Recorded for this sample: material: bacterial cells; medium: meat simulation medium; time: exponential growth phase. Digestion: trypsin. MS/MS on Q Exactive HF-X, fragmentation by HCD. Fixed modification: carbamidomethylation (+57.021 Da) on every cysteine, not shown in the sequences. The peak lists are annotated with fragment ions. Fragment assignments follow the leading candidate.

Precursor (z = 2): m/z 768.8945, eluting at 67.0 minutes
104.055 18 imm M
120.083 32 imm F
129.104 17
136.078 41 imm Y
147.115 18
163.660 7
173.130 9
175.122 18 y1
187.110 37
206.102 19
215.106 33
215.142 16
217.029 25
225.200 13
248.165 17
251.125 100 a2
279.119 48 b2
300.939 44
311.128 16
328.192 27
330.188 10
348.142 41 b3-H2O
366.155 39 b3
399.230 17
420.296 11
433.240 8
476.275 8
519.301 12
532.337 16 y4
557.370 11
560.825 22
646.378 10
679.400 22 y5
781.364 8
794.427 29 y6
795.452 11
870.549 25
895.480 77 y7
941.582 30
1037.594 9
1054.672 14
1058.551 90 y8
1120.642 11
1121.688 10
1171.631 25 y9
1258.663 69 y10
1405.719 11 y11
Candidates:
- MFSLYTDFMLIR, 99%
Calculated monoisotopic mass: 1535.7516 Da; Error: +14.8 ppm; Intensity explained: 56%; Protein: Glycosyltransferase family 4 protein (CNY62_02900, A0A1D2KXV3); Residues: 96-107; Taxon: Brochothrix thermosphacta; Precursor neutral mass: 1535.774 Da